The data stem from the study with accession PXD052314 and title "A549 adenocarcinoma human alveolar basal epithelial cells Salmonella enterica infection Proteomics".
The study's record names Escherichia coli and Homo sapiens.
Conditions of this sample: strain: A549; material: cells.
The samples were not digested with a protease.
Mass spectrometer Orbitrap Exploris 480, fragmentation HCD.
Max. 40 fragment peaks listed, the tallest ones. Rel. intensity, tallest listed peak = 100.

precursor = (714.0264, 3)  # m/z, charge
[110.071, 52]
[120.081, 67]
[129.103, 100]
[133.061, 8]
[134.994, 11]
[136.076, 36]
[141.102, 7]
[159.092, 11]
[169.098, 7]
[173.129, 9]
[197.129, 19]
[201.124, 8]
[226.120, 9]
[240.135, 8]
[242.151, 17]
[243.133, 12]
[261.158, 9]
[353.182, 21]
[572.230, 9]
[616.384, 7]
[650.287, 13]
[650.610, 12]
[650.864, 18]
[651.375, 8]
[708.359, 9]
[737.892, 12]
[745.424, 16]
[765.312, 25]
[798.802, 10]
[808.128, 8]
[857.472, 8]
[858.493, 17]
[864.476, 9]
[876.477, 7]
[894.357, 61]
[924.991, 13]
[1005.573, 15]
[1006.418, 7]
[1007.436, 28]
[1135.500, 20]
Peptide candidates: {"(+42.01)-SRSYNDELQFLEKINKN": "99%"}
Modified residues: acetylation on the N-terminus
Formula: C93H146N26O32
Monoisotopic mass: 2139.0596 Da
Precursor error: -1.1 ppm
Source protein: RNA-splicing ligase RtcB homolog (RTCB, Q9Y3I0)
Location: 2-18
Neutral mass: 2139.057 Da
Order taken from the database: S1-N5, K13-N15
Labelled peaks:
Imm-F: 120.081
y1+: 133.061
Imm-Y: 136.076
internal LQ: 242.151
internal EL: 243.133
y2+: 261.158
y5+: 616.384
b5+: 650.287
parent-NH3+++: 708.359
y6+: 745.424
b6+: 765.312
y7+: 858.493
b7+: 894.357
y8+: 1005.573
b8+: 1007.436
b9+: 1135.500